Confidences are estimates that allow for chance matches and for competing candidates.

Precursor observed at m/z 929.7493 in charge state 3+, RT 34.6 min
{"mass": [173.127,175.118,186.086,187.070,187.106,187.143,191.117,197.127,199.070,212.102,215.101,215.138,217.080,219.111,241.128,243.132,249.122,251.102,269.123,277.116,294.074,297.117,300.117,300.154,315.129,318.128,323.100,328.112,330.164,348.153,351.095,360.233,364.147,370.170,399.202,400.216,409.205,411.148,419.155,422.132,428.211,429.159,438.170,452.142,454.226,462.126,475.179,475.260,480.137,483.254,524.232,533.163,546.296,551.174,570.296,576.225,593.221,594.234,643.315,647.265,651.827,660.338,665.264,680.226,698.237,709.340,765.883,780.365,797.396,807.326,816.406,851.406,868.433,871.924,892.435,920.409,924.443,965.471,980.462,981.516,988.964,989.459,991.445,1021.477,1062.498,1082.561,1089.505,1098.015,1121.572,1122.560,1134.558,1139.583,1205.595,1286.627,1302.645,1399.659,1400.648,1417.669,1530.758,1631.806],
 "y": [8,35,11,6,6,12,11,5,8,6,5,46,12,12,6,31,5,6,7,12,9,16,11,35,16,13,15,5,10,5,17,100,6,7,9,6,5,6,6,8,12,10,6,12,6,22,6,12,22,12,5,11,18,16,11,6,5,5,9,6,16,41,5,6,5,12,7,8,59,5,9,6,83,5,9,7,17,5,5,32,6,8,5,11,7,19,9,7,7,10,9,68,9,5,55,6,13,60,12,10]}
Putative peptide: not identified

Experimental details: Sample organism: Flavobacterium johnsoniae UW101. Digestion was done with trypsin. Which instrument? Orbitrap Fusion Lumos.